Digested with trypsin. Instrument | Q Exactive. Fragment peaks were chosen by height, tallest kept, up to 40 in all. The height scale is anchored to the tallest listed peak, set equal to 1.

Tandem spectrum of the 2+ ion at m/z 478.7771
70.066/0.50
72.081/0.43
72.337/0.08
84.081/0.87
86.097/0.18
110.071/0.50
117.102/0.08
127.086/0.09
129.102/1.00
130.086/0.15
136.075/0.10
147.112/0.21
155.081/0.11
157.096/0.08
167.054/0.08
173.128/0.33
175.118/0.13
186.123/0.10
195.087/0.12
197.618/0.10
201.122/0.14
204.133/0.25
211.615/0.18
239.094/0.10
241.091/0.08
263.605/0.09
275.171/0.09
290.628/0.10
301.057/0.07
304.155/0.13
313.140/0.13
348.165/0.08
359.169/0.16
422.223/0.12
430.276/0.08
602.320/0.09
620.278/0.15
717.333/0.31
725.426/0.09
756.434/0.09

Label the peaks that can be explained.
y1+ = 147.112, y2+ = 204.133, y3+ = 275.171, y7+ = 756.434, b2+ = 201.122, y1-H2O+ = 129.102, y1-NH3+ = 130.086, y2-H2O+ = 186.123, a2+ = 173.128, imm. P = 70.066, imm. K-NH3 = 84.081, imm. L/I = 86.097

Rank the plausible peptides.
SLDRPIAGK (firm, 99%)

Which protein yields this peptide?
Penicillin-binding protein 1A (mrcA, A0A0K2GID9), residues 659 to 667.